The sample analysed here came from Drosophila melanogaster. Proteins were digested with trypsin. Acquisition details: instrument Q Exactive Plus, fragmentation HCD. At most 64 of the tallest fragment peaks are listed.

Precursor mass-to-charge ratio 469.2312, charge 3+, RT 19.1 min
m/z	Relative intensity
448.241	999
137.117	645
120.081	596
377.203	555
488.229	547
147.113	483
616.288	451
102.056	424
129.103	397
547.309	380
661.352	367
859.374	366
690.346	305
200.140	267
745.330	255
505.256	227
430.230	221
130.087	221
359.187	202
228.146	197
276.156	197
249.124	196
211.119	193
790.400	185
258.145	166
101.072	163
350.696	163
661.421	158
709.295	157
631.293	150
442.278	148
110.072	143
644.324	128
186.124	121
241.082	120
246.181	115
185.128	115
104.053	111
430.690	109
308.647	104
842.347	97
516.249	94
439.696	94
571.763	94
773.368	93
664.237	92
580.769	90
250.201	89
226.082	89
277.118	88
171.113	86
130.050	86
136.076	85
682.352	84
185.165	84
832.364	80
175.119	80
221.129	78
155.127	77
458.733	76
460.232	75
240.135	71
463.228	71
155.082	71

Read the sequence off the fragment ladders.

At charge 3+, a precursor m/z of 469.2312 gives a neutral mass of 1404.672 Da.

Take water plus a proton (19.018) as the start and read the y series from the C-terminus:
y1 147.113: +128.095 = K
y2 276.156: +129.043 = E
y3 377.203: +101.047 = T
y4 448.241: +71.038 = A
y5 547.309: +99.068 = V
y6 661.352: +114.043 = N
y7 790.400: +129.048 = E
Subtract the last y ion from the whole peptide (MH+): 615.28 = a gap of unknown composition

Stepping through the b ions from the N-terminus, beginning from a proton (1.007):
b2 228.146: +227.139 = maybe A + R, or L/I + N, or Q + V; order not shown
b3 359.187: +131.041 = M
b4 488.229: +129.042 = E
b5 616.288: +128.059 = Q
b6 745.330: +129.042 = E
b7 859.374: +114.044 = N

That gives <227.139>MEQENVATEK; these steps do not settle the rest.

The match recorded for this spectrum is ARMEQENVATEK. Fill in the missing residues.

227.139 = AR (calculated 227.138)
Peptide mass: 1404.667 Da (calculated).

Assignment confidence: firm, 99%
Fragment assignments: 448.241: y4 | 377.203: y3 | 488.229: b4 | 147.113: y1 | 616.288: b5 | 102.056: immonium E | 129.103: y1-H2O | 547.309: y5 | 661.352: y6 | 859.374: b7 | 745.330: b6 | 430.230: y4-H2O | 130.087: y1-NH3 | 359.187: b3 | 228.146: b2 | 276.156: y2 | 211.119: b2-NH3 | 790.400: y7 | 258.145: y2-H2O | 101.072: immonium Q | 644.324: y6-NH3 | 104.053: immonium M | 308.647: b5++ | 842.347: b7-NH3 | 773.368: y7-NH3 | 580.769: y10-H2O++ | 171.113: internal VA | 460.232: a4 | 463.228: prec-H2O+++